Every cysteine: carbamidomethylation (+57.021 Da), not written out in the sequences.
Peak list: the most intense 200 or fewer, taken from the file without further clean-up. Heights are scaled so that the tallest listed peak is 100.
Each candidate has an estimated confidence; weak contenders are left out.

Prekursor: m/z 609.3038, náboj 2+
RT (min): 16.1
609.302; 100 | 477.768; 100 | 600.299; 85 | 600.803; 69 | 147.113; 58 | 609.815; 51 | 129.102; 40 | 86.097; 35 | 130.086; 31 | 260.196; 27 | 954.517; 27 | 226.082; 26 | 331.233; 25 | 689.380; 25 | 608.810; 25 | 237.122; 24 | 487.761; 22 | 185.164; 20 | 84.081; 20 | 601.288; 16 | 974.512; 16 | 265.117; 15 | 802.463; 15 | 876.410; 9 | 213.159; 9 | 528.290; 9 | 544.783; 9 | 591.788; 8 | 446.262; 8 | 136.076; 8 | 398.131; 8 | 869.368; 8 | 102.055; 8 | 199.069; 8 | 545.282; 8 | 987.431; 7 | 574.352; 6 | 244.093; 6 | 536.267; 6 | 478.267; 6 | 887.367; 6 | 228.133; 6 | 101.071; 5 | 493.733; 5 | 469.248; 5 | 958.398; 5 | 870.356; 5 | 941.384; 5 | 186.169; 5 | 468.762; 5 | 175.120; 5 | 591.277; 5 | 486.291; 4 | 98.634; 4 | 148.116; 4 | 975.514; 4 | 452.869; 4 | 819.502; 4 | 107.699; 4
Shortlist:
1. ENGDIDKDALK (99%)
Calculated mass: 1216.5935 Da | Precursor mass error: -0.4 ppm | Matched intensity: 63% | Species: Psylliodes chrysocephalus | Measured neutral mass: 1216.593 Da | Order taken from the database: G3-D4
Annotated peaks:
mz,ion
147.113,y1+ +K
260.196,y2+ +L
331.233,y3+ +A
446.262,y4+ +D
574.352,y5+ +K
689.380,y6+ +D
802.463,y7+ +I
974.512,y9+ +GD
487.761,y9++
544.783,y10++ +N
244.093,b2+ +EN
887.367,b8+
958.398,b9+ +A
129.102,y1-H2O+
130.086,y1-NH3+
536.267,y10-NH3++
226.082,b2-H2O+
398.131,b4-H2O+
869.368,b8-H2O+
870.356,b8-NH3+
941.384,b9-NH3+
102.055,a1+
600.299,precursor-H2O++
609.302,precursor++
84.081,imm(K-NH3)
86.097,imm(L/I)
148.116,y1+ isotope
545.282,y10++ isotope
600.803,precursor-H2O++ isotope
975.514,y9+ isotope

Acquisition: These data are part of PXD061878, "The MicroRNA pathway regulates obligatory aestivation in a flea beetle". The sample is from Psylliodes chrysocephalus. Sample conditions: material: whole body, adult females (pool of 4). The enzyme used for digestion was trypsin. Setup: Q Exactive, HCD.